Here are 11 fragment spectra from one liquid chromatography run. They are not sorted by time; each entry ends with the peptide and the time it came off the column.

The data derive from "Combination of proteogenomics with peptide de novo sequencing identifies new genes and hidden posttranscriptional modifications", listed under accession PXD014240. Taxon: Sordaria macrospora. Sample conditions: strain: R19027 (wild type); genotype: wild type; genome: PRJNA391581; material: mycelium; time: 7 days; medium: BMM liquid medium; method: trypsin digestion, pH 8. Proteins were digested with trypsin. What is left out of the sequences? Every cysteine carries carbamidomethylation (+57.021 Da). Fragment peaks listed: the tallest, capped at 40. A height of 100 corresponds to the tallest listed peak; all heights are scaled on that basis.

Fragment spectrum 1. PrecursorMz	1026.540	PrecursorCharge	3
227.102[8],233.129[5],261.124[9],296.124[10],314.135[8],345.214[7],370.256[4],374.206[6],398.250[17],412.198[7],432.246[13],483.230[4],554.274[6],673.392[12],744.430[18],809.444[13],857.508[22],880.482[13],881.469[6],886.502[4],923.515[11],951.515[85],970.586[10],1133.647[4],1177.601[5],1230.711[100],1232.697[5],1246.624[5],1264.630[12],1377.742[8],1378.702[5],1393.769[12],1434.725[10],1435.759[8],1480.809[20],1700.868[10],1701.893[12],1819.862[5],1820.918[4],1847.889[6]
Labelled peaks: int. PE = 227.10, int. YP-CO = 233.13, int. YP = 261.12, int. PES-H2O = 296.12, int. PES = 314.14, y3 = 345.21, a3 = 370.26, int. PYI = 374.21, b3 = 398.25, int. PWQ = 412.20, y4 = 432.25, int. PWQAA = 554.27, y6 = 673.39, y7 = 744.43, b6 = 809.44, y8 = 857.51, b7 = 880.48, a8 = 923.52, b8 = 951.52, y9 = 970.59, y10 = 1133.65, b10 = 1177.60, y11 = 1230.71, b11-H2O = 1246.62, b11 = 1264.63, b12 = 1377.74, y12 = 1393.77, b13 = 1434.73, y13 = 1480.81, y15 = 1700.87, b16 = 1847.89
Match: RQIPWQAAPESIGYSYPYILALQSPTK [0.99]
Eluted at 83.7 min

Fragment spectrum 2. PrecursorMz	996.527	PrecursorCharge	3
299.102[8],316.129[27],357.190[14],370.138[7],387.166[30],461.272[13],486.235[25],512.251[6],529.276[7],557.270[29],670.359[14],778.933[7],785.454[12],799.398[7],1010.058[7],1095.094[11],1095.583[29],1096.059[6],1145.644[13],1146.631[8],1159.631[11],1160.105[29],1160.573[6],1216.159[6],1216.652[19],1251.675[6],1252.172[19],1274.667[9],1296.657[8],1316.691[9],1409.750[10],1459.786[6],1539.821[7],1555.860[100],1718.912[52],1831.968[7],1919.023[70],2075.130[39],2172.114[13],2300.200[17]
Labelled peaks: int. WE = 316.13, b3 = 357.19, int. WEA = 387.17, y4 = 461.27, b4 = 486.24, a5 = 529.28, b5 = 557.27, b6 = 670.36, y7 = 785.45, b7 = 799.40, y20^2 = 1095.09, y10 = 1145.64, y21^2 = 1159.63, y22^2 = 1216.16, y23^2 = 1251.68, y11 = 1274.67, y14 = 1555.86, y15 = 1718.91, y17 = 1919.02, y19 = 2075.13, y20-NH3 = 2172.11, b21 = 2300.20
Match: AVWEALENGVSLYPALEGRFPQVSNIK [0.99]
Eluted at 90.2 min

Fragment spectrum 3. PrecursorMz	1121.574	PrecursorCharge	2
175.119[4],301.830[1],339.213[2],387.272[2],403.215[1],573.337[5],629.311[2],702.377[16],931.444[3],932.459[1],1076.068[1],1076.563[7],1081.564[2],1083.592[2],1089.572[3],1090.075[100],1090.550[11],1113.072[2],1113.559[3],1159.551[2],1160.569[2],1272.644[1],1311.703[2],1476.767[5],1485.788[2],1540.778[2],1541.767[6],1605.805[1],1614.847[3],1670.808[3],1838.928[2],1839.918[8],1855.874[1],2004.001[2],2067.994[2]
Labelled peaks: y1 = 175.12, b3-CH4SO = 339.21, y3 = 387.27, b3 = 403.22, y5 = 573.34, b5 = 629.31, y6 = 702.38, y8 = 931.44, b9 = 1083.59, prec-CH4SO^2 = 1089.57, prec-NH3^2 = 1113.07, y10 = 1159.55, y11 = 1272.64, b11 = 1311.70, b13-CH4SO = 1476.77, b13 = 1540.78, b14-CH4SO = 1605.81, y16 = 1839.92, b16 = 1855.87, b18 = 2067.99
Match: M(ox)VRPEEVLIVENDEGEIVR [0.99]
Eluted at 57.1 min

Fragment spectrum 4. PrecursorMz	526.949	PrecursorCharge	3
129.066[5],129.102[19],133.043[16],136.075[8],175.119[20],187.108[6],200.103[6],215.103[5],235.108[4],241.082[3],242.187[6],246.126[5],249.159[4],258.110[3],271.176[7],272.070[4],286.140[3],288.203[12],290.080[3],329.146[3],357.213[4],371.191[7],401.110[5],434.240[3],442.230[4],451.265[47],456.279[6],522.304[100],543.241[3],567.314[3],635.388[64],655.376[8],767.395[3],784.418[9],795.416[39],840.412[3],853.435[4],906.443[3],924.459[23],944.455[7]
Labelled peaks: immonium C(cam) = 133.04, immonium Y = 136.08, y1 = 175.12, int. DV-CO = 187.11, int. AQ = 200.10, int. DV = 215.10, int. AY = 235.11, b2 = 242.19, int. QE = 258.11, y2-NH3 = 271.18, int. EC-H2O = 272.07, int. DVA = 286.14, y2 = 288.20, int. EC = 290.08, int. AQE = 329.15, b3 = 357.21, y3-NH3 = 434.24, y3 = 451.27, b4 = 456.28, y4 = 522.30, y5 = 635.39, b6 = 655.38, b7-NH3 = 767.40, b7 = 784.42, y6 = 795.42, y7-H2O = 906.44, y7 = 924.46, b8 = 944.46
Match: LKDVAQECLAYIR [0.98]
Eluted at 40.5 min

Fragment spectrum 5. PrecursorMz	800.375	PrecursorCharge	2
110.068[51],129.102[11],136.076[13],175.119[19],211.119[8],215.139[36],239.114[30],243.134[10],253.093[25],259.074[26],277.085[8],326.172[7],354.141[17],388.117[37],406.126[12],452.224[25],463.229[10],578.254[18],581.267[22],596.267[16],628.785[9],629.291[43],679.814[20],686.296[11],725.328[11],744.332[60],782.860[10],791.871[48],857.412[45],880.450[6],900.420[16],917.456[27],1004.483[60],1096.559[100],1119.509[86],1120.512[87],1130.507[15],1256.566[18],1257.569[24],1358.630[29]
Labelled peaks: immonium Y = 136.08, y1 = 175.12, int. TH-CO = 211.12, a2 = 215.14, int. TH = 239.11, b2 = 243.13, int. HD = 253.09, b3-H2O = 326.17, int. THD = 354.14, y3 = 452.22, b4-H2O = 463.23, b5-H2O = 578.25, y4 = 581.27, b5 = 596.27, y9^2 = 628.79, b6-H2O = 725.33, y5 = 744.33, y6 = 857.41, y7 = 1004.48, y8 = 1119.51, y8 13C = 1120.51, b9-H2O = 1130.51, y9 = 1256.57, y9 13C = 1257.57
Match: EITHDFLYENYR [0.99]
Eluted at 45.4 min

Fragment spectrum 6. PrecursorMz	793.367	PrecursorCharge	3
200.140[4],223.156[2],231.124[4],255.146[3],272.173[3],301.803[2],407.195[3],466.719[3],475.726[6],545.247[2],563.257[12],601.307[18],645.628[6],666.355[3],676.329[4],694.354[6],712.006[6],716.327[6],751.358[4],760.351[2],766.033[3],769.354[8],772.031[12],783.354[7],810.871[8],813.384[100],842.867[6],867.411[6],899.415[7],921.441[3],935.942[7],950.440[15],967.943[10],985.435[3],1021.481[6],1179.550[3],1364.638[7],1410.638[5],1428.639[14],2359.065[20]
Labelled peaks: int. AK = 200.14, y2-NH3 = 255.15, y2 = 272.17, y8^2 = 407.20, y9-H2O^2 = 466.72, y9^2 = 475.73, b5-H2O = 563.26, y6 = 601.31, a6 = 666.36, y14^2 = 676.33, b6 = 694.35, y21^3 = 712.01, y7 = 716.33, y16-H2O^2 = 760.35, y16^2 = 769.35, prec-CH4SO^3 = 772.03, b15^2 = 783.35, y17-CH4SO^2 = 810.87, y8 = 813.38, y17^2 = 842.87, y18-CH4SO^2 = 867.41, y18^2 = 899.42, y19-CH4SO^2 = 935.94, y9 = 950.44, y19^2 = 967.94, y10 = 1021.48, y12 = 1179.55, b14-CH4SO = 1364.64, b14-H2O = 1410.64, b14 = 1428.64
Match: EDAKHIM(ox)GEATSAAHPDGSANPR [0.99]
Eluted at 12.2 min

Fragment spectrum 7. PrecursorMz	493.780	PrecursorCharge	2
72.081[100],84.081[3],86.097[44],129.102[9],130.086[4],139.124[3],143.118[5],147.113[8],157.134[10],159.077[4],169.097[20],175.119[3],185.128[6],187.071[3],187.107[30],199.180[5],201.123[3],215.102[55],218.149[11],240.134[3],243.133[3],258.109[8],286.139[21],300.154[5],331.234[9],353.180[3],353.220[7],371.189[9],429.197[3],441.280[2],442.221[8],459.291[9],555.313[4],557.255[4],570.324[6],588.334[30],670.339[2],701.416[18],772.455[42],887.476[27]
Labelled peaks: immonium V = 72.08, immonium K-NH3 = 84.08, immonium L/I = 86.10, y1-H2O = 129.10, y1-NH3 = 130.09, y1 = 147.11, int. AL-CO = 157.13, int. DA-CO = 159.08, int. AL = 185.13, int. DA = 187.07, a2 = 187.11, y2-NH3 = 201.12, b2 = 215.10, y2 = 218.15, int. LE = 243.13, int. EQ = 258.11, b3 = 286.14, int. DAL = 300.15, y3 = 331.23, int. LEQ-H2O = 353.18, int. LEQ = 371.19, int. DALE = 429.20, y4-H2O = 441.28, y4 = 459.29, y5-H2O = 570.32, y5 = 588.33, y6 = 701.42, y7 = 772.46, y8 = 887.48
Match: VDALEQIAK [0.99]
Eluted at 34.8 min

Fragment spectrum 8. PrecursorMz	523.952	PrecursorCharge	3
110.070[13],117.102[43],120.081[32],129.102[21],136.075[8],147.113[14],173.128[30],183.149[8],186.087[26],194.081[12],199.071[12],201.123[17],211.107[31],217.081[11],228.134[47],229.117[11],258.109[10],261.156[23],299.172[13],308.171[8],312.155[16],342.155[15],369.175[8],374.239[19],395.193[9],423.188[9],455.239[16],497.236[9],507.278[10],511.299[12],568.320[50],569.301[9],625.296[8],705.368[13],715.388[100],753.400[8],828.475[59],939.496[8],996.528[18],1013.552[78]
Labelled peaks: immonium H = 110.07, immonium F = 120.08, y1-H2O = 129.10, y1 = 147.11, int. SI-CO = 173.13, int. GQ = 186.09, int. ES-H2O = 199.07, int. SI = 201.12, b2-NH3 = 211.11, int. ES = 217.08, b2 = 228.13, int. QE = 258.11, y2 = 261.16, int. IGQ = 299.17, int. GHL = 308.17, int. FGH = 342.16, y3 = 374.24, int. IFGH = 455.24, y9^2 = 507.28, y4 = 511.30, y5 = 568.32, y6 = 715.39, y7 = 828.48, y8-NH3 = 939.50, y9-NH3 = 996.53, y9 = 1013.55
Match: VQESIGQIFGHLNK [0.99]
Eluted at 50.9 min

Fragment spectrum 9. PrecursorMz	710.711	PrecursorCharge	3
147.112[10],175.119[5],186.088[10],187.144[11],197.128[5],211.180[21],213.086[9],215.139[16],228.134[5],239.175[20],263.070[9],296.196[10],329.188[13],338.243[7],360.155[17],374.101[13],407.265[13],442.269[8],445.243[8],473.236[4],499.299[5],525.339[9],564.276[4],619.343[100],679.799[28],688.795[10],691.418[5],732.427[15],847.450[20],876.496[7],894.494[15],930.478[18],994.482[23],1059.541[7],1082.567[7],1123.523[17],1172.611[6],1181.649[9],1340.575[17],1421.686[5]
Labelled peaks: y1 = 147.11, int. QG = 186.09, a2 = 187.14, b2-H2O = 197.13, int. PD = 213.09, b2 = 215.14, int. VQ = 228.13, int. M(ox)D = 263.07, b3-H2O = 296.20, int. PDF = 360.16, y3 = 407.27, b4 = 442.27, int. IPDF = 473.24, y5 = 619.34, b7-H2O = 691.42, y6 = 732.43, y7 = 847.45, b9-H2O = 876.50, b9 = 894.49, y8 = 994.48, y9 = 1123.52, y10-CH4SO = 1172.61, y12 = 1421.69
Match: ITVQGPLGQLEM(ox)DIPDFIK [0.99]
Eluted at 100.4 min

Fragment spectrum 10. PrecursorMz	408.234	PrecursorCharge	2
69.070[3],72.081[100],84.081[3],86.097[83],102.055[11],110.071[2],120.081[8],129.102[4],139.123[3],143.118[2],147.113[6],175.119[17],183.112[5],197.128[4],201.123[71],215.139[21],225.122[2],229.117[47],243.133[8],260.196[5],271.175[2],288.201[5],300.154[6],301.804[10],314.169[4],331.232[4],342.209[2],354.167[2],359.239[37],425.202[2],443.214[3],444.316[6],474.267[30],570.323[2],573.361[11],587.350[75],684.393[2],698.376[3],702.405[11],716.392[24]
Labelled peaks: immonium V = 72.08, immonium L/I = 86.10, immonium E = 102.06, y1 = 175.12, a2 = 201.12, b2 = 229.12, y2-NH3 = 271.18, y2 = 288.20, int. LDA = 300.15, y3 = 359.24, y4 = 474.27, y5-NH3 = 570.32, y5 = 587.35, y6-H2O = 698.38, y6 = 716.39
Match: VELDALR [0.99]
Likely interfering peptide: IEELALK, 2+, precursor 408.25. Ions: y1 = 147.11, b2 = 243.13, y2 = 260.20, y3 = 331.23, y4 = 444.32, y5 = 573.36, y6 = 702.41
Eluted at 33.2 min

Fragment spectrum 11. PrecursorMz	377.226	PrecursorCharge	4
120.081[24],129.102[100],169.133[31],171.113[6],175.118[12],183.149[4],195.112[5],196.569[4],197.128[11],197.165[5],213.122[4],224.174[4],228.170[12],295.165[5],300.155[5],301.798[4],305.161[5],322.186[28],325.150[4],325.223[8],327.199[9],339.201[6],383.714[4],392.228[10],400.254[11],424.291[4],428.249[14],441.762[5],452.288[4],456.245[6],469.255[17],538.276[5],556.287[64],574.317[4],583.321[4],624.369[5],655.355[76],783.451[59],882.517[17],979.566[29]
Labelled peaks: immonium F = 120.08, int. PV-CO = 169.13, int. IG = 171.11, y1 = 175.12, int. PV = 197.13, b2 = 228.17, int. IGE = 300.16, y2-NH3 = 305.16, y2 = 322.19, int. PVK = 325.22, y8^3 = 327.20, y6-NH3^2 = 383.71, y6^2 = 392.23, int. PVKV = 424.29, int. KIGE = 428.25, y7^2 = 441.76, y3 = 469.26, y4-H2O = 538.28, y4 = 556.29, y10-H2O^2 = 574.32, y10^2 = 583.32, b6 = 624.37, y5 = 655.36, y6 = 783.45, y7 = 882.52, y8 = 979.57
Match: VKIGEPVKVSFFR [0.99]
Eluted at 44.5 min